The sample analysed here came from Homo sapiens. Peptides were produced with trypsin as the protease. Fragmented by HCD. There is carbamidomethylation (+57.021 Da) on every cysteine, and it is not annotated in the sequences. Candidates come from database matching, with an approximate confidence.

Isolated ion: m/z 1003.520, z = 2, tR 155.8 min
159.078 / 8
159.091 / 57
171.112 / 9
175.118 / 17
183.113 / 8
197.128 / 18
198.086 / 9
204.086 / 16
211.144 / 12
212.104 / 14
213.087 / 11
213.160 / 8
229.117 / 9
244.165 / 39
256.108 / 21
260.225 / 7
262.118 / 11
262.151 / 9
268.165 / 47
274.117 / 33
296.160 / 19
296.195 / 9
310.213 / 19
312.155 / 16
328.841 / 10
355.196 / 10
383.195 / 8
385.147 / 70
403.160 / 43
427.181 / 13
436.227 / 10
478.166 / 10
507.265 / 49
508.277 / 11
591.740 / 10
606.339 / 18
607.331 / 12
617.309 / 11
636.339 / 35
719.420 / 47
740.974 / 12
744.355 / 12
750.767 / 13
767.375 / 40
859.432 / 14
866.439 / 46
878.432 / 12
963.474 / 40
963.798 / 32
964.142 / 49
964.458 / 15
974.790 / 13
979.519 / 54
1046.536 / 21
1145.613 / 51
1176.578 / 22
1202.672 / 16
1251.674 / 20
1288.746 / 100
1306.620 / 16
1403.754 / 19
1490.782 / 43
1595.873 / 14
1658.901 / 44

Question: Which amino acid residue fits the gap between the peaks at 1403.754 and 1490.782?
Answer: The separation is 87.028, consistent with serine (S) at residue mass 87.032.

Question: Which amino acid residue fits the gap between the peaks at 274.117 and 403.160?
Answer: Subtraction gives 129.043, which matches the residue mass of glutamate (E) (129.043).

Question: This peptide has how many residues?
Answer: A total of 18 residues.

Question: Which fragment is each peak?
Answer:
ion	m/z
immonium W	159.091
y2+	244.165
b2-H2O+	256.108
b2+	274.117
internal PLV	310.213
b3-H2O+	385.147
b3+	403.160
y6+	636.339
y7+	767.375
y8+	866.439
y9+	979.519
y12+	1288.746
y13+	1403.754
y14+	1490.782

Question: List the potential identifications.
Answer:
  WSELSDPLVLVMTGAYPK (prob. 0.99)

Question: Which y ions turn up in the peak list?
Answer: y2, y6, y7, y8, y9, y12, y13 and y14.

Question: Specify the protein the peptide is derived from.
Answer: Leukocyte immunoglobulin-like receptor subfamily B member 2 (LILRB2, Q8N423), residues 106 to 123.